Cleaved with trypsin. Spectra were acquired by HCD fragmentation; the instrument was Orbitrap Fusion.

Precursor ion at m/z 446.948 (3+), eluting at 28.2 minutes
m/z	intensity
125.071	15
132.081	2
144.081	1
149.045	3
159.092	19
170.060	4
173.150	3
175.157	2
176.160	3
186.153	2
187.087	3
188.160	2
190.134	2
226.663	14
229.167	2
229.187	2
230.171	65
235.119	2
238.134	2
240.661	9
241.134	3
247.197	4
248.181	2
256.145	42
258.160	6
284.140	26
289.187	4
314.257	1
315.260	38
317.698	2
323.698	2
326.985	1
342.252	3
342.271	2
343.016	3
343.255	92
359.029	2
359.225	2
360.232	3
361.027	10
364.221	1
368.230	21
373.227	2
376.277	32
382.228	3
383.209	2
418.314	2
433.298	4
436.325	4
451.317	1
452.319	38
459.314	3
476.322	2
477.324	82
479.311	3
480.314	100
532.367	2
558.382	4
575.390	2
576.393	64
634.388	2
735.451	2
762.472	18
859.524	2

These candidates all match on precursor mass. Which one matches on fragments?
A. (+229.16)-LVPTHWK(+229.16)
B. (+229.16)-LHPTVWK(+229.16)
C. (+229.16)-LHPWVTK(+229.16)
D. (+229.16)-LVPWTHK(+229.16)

(+229.16)-LHPWVTK(+229.16), labeled C. Matched ions (b and y): 2 for A, 7 for B, 10 for C and 2 for D.

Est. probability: 99%
Labelled peaks:
- 159.092: W immonium
- 230.171: whole tag
- 235.119: internal HP
- 240.661: b2²⁺
- 256.145: internal PW-CO
- 284.140: internal PW
- 289.187: b3²⁺
- 315.260: a1
- 343.255: b1
- 376.277: y1
- 382.228: b4²⁺
- 383.209: internal PWV
- 452.319: a2
- 459.314: y2-H2O
- 477.324: y2
- 480.314: b2
- 558.382: y3-H2O
- 576.393: y3
- 762.472: y4
- 859.524: y5